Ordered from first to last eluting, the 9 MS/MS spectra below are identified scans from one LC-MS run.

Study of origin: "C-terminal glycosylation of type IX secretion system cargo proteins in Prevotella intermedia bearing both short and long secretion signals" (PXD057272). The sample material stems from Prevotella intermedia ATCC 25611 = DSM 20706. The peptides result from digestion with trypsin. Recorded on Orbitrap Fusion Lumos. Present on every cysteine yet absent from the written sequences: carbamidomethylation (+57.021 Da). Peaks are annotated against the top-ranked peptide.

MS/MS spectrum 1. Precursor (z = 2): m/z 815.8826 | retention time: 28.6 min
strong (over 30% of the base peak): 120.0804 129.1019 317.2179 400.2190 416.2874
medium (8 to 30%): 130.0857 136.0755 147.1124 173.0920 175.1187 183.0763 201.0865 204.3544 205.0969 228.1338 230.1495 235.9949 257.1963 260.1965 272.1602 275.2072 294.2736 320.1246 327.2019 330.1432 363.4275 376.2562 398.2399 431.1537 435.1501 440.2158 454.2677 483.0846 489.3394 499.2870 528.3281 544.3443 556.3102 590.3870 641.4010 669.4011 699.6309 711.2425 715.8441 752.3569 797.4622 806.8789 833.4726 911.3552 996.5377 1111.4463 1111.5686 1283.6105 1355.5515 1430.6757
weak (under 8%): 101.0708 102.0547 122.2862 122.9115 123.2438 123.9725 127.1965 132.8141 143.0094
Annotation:
* 102.0547 = a(1)
* 120.0804 = immonium F
* 129.1019 = y(1)-H2O
* 130.0857 = y(1)-NH3
* 136.0755 = immonium Y
* 147.1124 = y(1)
* 173.0920 = a(2)
* 183.0763 = b(2)-H2O
* 201.0865 = b(2)
* 257.1963 = y(2)-H2O
* 275.2072 = y(2)
* 320.1246 = internal FGD
* 330.1432 = b(3)-H2O
* 376.2562 = y(3)
* 435.1501 = internal FGDD
* 489.3394 = y(4)
* 590.3870 = y(5)
* 715.8441 = y(12) 2+
* 806.8789 = prec-H2O 2+
* 833.4726 = y(7)
* 996.5377 = y(8)
* 1111.5686 = y(9)
* 1283.6105 = y(11)
* 1430.6757 = y(12)
First choice: EAFGDDYNETLTKK (0.99)
Bond coverage: 10 of 13; Stretches of unproven order: E1-A2, G4-D5, N8-E9

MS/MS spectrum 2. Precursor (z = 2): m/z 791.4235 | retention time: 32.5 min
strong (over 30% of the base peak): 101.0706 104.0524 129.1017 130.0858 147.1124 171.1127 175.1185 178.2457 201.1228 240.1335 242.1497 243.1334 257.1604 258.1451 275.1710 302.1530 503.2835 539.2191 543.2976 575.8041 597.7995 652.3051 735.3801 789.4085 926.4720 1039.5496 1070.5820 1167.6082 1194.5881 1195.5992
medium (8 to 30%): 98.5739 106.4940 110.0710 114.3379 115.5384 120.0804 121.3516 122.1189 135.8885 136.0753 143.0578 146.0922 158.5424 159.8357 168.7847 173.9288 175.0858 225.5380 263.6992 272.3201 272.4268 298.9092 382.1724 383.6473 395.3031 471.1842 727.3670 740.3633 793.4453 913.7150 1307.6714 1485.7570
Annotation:
* 101.0706 = immonium Q
* 104.0524 = immonium M
* 110.0710 = immonium H
* 129.1017 = y(1)-H2O
* 130.0858 = y(1)-NH3
* 147.1124 = y(1)
* 171.1127 = b(2)
* 242.1497 = internal LQ
* 257.1604 = y(2)-H2O
* 258.1451 = y(2)-NH3
* 275.1710 = y(2)
* 302.1530 = b(3)
* 503.2835 = y(4)
* 543.2976 = b(5)
* 597.7995 = b(11) 2+
* 789.4085 = y(7)
* 793.4453 = b(7)
* 926.4720 = y(8)
* 1039.5496 = y(9)
* 1167.6082 = y(10)
* 1194.5881 = b(11)
* 1195.5992 = b(11) isotope
* 1307.6714 = b(12)
First choice: IGMLQLHNTADIQK (0.99)
Bond coverage: 10 of 13; Stretches of unproven order: I1-G2, N8-A10

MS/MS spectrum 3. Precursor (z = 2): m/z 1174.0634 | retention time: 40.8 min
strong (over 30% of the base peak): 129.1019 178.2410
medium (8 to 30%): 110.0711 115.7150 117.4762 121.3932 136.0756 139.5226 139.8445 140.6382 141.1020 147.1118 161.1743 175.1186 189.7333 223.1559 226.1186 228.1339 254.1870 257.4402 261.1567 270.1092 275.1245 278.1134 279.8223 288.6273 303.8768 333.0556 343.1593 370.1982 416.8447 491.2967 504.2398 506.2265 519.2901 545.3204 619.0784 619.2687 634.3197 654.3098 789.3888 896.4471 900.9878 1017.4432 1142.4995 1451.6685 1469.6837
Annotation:
* 129.1019 = y(1)-H2O
* 136.0756 = immonium Y
* 147.1118 = y(1)
* 261.1567 = y(2)
* 343.1593 = internal NID
* 491.2967 = a(4)
* 504.2398 = y(4)
* 506.2265 = internal YNID
* 519.2901 = b(4)
* 619.2687 = y(5)
* 634.3197 = b(5)
* 896.4471 = b(7)
* 1451.6685 = y(12)
* 1469.6837 = b(12)-NH3
First choice: KYNIDYVYANELEIDENNK (0.90)
Bond coverage: 7 of 18; Stretches of unproven order: K1-I4, Y6-V7, Y8-I14, E16-N17

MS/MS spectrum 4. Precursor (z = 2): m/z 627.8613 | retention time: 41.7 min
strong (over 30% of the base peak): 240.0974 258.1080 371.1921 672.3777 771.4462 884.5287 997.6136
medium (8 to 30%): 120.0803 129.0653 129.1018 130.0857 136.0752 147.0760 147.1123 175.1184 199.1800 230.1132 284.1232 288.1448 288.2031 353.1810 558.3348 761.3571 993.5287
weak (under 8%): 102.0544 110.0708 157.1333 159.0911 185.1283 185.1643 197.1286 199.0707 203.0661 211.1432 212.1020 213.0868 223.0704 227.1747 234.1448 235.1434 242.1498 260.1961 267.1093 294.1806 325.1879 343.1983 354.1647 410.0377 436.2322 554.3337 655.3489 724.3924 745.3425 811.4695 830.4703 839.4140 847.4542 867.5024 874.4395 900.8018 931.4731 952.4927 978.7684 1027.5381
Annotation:
* 102.0544 = immonium E
* 110.0708 = immonium H
* 120.0803 = immonium F
* 129.1018 = y(1)-H2O
* 130.0857 = y(1)-NH3
* 147.1123 = y(1)
* 199.1800 = internal II-CO
* 227.1747 = internal II
* 230.1132 = a(2)
* 240.0974 = b(2)-H2O
* 258.1080 = b(2)
* 260.1961 = y(2)
* 343.1983 = a(3)
* 353.1810 = b(3)-H2O
* 354.1647 = b(3)-NH3
* 371.1921 = b(3)
* 771.4462 = y(6)
* 867.5024 = y(7)-NH3
* 884.5287 = y(7)
* 997.6136 = y(8)
First choice: QEIIFNHLIK (0.98)
Bond coverage: 5 of 9; Stretches of unproven order: Q1-E2, F5-L8

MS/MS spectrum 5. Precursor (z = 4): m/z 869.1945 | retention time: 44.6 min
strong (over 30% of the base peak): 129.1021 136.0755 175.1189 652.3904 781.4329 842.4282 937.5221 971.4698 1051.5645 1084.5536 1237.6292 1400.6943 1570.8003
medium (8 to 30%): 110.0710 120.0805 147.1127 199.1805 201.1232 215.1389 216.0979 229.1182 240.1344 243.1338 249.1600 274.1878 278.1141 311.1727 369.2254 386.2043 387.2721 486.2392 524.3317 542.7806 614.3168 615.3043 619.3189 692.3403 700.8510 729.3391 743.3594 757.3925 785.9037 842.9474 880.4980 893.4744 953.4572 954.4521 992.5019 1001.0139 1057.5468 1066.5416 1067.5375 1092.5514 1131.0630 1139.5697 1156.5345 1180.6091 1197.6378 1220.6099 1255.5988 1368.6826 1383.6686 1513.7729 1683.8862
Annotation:
* 110.0710 = immonium H
* 136.0755 = immonium Y
* 175.1189 = y(1)
* 201.1232 = a(2)
* 215.1389 = internal TL
* 216.0979 = internal NT
* 229.1182 = b(2)
* 243.1338 = internal IE
* 274.1878 = y(2)
* 278.1141 = internal YN
* 386.2043 = internal NTLG
* 387.2721 = y(3)
* 486.2392 = b(8) 2+
* 524.3317 = y(4)
* 542.7806 = b(9) 2+
* 615.3043 = b(5)
* 619.3189 = y(12) 2+
* 652.3904 = y(6)
* 692.3403 = y(13)-NH3 2+
* 700.8510 = y(13) 2+
* 729.3391 = b(6)
* 757.3925 = y(14) 2+
* 781.4329 = y(7)
* 785.9037 = y(15) 2+
* 842.4282 = b(7)
* 880.4980 = y(8)
* 937.5221 = y(9)
* 953.4572 = b(8)-H2O
* 954.4521 = b(8)-NH3
* 971.4698 = b(8)
* 1051.5645 = y(10)
* 1066.5416 = b(9)-H2O
* 1067.5375 = b(29) 3+
* 1084.5536 = b(9)
* 1180.6091 = y(11)
* 1197.6378 = b(10)
* 1220.6099 = y(12)-NH3
* 1237.6292 = y(12)
* 1383.6686 = y(13)-NH3
* 1400.6943 = y(13)
* 1513.7729 = y(14)
* 1570.8003 = y(15)
* 1683.8862 = y(16)
First choice: VEEKENIEILYNTNTLGLYGENGVEGAHLVR (0.99)
Bond coverage: 22 of 30; Stretches of unproven order: V1-E2, E3-E5, Y11-T15, G26-A27

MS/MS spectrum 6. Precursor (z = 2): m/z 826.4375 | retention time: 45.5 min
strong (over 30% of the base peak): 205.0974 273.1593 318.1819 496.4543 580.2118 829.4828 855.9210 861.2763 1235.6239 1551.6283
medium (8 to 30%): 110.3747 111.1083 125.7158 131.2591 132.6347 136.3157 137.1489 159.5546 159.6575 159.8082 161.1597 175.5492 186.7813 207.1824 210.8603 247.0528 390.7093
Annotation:
* 205.0974 = b(2)
* 318.1819 = b(3)
* 829.4828 = y(8)
* 1235.6239 = y(11)
First choice: FGIVDYQGNTILSPK (0.90)
Bond coverage: 4 of 14; Stretches of unproven order: F1-G2, D5-Q7, G8-K15

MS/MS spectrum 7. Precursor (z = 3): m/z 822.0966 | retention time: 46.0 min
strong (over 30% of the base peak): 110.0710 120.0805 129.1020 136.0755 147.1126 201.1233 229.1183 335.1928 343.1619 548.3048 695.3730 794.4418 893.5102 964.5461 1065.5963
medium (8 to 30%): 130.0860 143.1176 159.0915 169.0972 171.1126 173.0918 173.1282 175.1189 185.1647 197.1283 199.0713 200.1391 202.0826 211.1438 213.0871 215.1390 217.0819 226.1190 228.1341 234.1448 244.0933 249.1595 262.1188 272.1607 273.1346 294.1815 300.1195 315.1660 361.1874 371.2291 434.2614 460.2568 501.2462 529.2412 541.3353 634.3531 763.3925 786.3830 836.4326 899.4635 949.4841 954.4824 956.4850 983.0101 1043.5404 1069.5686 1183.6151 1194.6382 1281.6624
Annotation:
* 120.0805 = immonium F
* 129.1020 = y(1)-H2O
* 130.0860 = y(1)-NH3
* 143.1176 = internal LG-CO
* 147.1126 = y(1)
* 171.1126 = internal LG
* 173.0918 = internal TA
* 199.0713 = internal SE-H2O
* 200.1391 = internal LN-CO
* 201.1233 = a(2)
* 202.0826 = internal NS
* 217.0819 = internal SE
* 228.1341 = internal LN
* 229.1183 = b(2)
* 234.1448 = y(2)
* 244.0933 = internal EN
* 262.1188 = internal FN
* 272.1607 = internal TAV
* 315.1660 = a(3)
* 335.1928 = y(3)
* 343.1619 = b(3)
* 361.1874 = internal VFN
* 371.2291 = internal KEL
* 434.2614 = y(4)
* 460.2568 = internal VVFN
* 501.2462 = a(4)
* 529.2412 = b(4)
* 548.3048 = y(5)
* 695.3730 = y(6)
* 786.3830 = b(6)
* 794.4418 = y(7)
* 893.5102 = y(8)
* 899.4635 = b(7)
* 956.4850 = b(8)
* 964.5461 = y(9)
* 1065.5963 = y(10)
* 1069.5686 = b(9)
* 1183.6151 = b(10)
* 1194.6382 = y(11)
* 1281.6624 = y(12)
First choice: VENWKELGLNSETAVVFNVTSK (0.99)
Bond coverage: 19 of 21; Stretches of unproven order: V1-E2, K5-E6

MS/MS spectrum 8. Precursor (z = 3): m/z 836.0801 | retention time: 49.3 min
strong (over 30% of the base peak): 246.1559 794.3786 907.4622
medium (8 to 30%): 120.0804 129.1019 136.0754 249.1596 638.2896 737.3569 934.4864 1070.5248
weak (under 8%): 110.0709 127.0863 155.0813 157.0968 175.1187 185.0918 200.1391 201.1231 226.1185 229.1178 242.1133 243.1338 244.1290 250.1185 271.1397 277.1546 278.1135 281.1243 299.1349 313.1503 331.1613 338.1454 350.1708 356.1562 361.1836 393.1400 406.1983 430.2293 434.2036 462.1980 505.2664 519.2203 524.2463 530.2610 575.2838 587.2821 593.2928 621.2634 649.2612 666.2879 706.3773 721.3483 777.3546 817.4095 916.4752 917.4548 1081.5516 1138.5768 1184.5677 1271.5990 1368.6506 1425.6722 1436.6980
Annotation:
* 120.0804 = immonium F
* 127.0863 = internal GP-CO
* 129.1019 = internal GV-CO
* 136.0754 = immonium Y
* 155.0813 = internal GP
* 157.0968 = internal GV
* 175.1187 = y(1)
* 185.0918 = internal PS
* 201.1231 = internal EV-CO
* 226.1185 = b(2)-H2O
* 229.1178 = internal EV
* 242.1133 = internal GPS
* 243.1338 = internal LE
* 244.1290 = b(2)
* 246.1559 = y(2)
* 249.1596 = internal YL-CO
* 250.1185 = internal NY-CO
* 271.1397 = internal GVN
* 277.1546 = internal YL
* 278.1135 = internal NY
* 281.1243 = internal PSN-H2O
* 299.1349 = internal PSN
* 313.1503 = b(3)-H2O
* 331.1613 = b(3)
* 350.1708 = internal SVY
* 356.1562 = internal GPSN
* 361.1836 = y(3)
* 393.1400 = internal NYD
* 406.1983 = internal YLE
* 430.2293 = b(4)
* 434.2036 = internal GVNY
* 462.1980 = internal PSNY
* 505.2664 = internal VYLE
* 524.2463 = y(4)
* 575.2838 = b(5)-H2O
* 593.2928 = b(5)
* 621.2634 = y(5)-NH3
* 638.2896 = y(5)
* 706.3773 = b(6)
* 737.3569 = y(6)
* 777.3546 = y(7)-NH3
* 794.3786 = y(7)
* 817.4095 = b(7)-H2O
* 907.4622 = y(8)
* 916.4752 = b(8)-H2O
* 917.4548 = b(8)-NH3
* 934.4864 = b(8)
* 1070.5248 = y(9)
* 1081.5516 = b(9)
* 1138.5768 = b(10)
* 1184.5677 = y(10)
* 1271.5990 = y(11)
* 1368.6506 = y(12)
* 1425.6722 = y(13)
* 1436.6980 = b(13)
First choice: DKSVYLEVFGPSNYIGVNYDAR (0.99)
Bond coverage: 19 of 21; Stretches of unproven order: D1-K2, E7-V8

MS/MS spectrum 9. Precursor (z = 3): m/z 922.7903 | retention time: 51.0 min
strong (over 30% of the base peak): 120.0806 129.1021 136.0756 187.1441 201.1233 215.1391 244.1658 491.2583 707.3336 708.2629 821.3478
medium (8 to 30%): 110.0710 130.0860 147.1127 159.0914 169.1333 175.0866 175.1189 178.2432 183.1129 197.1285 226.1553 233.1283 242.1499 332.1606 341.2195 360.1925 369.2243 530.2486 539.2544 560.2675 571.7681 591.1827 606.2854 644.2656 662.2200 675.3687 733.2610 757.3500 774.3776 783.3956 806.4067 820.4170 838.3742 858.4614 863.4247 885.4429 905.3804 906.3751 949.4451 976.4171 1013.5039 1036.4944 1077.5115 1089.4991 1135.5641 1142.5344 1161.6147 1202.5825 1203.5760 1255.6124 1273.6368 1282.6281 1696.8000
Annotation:
* 120.0806 = immonium F
* 129.1021 = y(1)-H2O
* 130.0860 = y(1)-NH3
* 147.1127 = y(1)
* 226.1553 = y(2)-H2O
* 244.1658 = y(2)
* 341.2195 = internal LQV
* 530.2486 = b(9)-H2O 2+
* 539.2544 = b(9) 2+
* 560.2675 = y(6)
* 644.2656 = b(6)-CH4SO
* 708.2629 = b(6)
* 757.3500 = b(7)-CH4SO
* 774.3776 = b(13)-NH3 2+
* 821.3478 = b(7)
* 885.4429 = b(8)-CH4SO
* 905.3804 = y(9)
* 949.4451 = b(8)
* 976.4171 = y(10)
* 1013.5039 = b(9)-CH4SO
* 1089.4991 = y(11)
* 1202.5825 = y(12)
* 1203.5760 = y(12) isotope
First choice: SRM[Oxidation]DSDLKQFLQVLIAACNGGSDPK (0.90)
Bond coverage: 11 of 24; Stretches of unproven order: S1-D6, F10-V13, A17-N19, G20-D23